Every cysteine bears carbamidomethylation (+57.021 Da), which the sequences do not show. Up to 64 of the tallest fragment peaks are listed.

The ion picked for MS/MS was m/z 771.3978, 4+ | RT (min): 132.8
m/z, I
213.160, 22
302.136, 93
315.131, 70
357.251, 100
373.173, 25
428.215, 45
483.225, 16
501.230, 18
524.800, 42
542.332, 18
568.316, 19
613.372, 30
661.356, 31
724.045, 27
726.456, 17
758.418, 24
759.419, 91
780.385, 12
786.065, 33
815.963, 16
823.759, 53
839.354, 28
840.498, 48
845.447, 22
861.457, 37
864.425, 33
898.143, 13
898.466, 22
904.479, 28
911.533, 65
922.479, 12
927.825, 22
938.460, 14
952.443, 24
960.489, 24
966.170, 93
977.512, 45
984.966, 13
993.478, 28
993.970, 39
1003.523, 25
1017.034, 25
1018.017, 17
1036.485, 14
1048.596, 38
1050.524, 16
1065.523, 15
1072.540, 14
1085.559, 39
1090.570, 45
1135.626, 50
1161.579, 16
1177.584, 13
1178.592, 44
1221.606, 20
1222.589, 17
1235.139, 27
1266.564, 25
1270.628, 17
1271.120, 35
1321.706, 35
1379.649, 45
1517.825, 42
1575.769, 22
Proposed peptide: SVDAQIIGEHGDTELPVWSHANIAGQPLK
Match confidence: 99%
Competing matches: n/a
Modifications: none; Chemical formula: C136H212N38O44; Theoretical neutral mass: 3081.5520 Da; Error: +3.3 ppm; Matched intensity: 67%; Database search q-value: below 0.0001; Protein match: L-lactate dehydrogenase 1 (ldh1, P65255)
Ion assignments: 302.136 [b_3]; 315.131 [int DAQ]; 357.251 [y_3]; 373.173 [b_4]; 428.215 [int DAQI]; 483.225 [b_5-H2O]; 501.230 [b_5]; 524.800 [y_10(2+)]; 542.332 [y_5]; 568.316 [y_11(2+)]; 613.372 [y_6]; 661.356 [y_12(2+)]; 724.045 [y_20(3+)]; 726.456 [y_7]; 759.419 [y_14(2+)]; 786.065 [y_22(3+)]; 815.963 [y_15(2+)]; 823.759 [y_23(3+)]; 840.498 [y_8]; 861.457 [y_24(3+)]; 911.533 [y_9]; 927.825 [y_26(3+)]; 966.170 [y_27(3+)]; 1017.034 [y_19(2+)]; 1048.596 [y_10]; 1050.524 [b_10]; 1085.559 [y_20(2+)]; 1135.626 [y_11]; 1178.592 [y_22(2+)]; 1222.589 [b_12]; 1235.139 [y_23(2+)]; 1271.120 [b_24(2+)]; 1321.706 [y_12]; 1517.825 [y_14]

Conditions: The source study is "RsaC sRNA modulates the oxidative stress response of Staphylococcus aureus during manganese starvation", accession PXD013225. Sampled organism(s): Staphylococcus aureus. The study examines how the atypical small RNA RsaC of Staphylococcus aureus controls the oxidative stress response, manganese import and nutritional immunity. Label-free proteomics compared cytoplasmic proteins of tested strains grown for 6 h in BHI or in manganese-depleted (chelex-treated) BHI with or without added MnCl2. Sample details: material: cytoplasmic proteins; method: label-free nanoLC-MS/MS. The protein sample was treated with trypsin for digestion.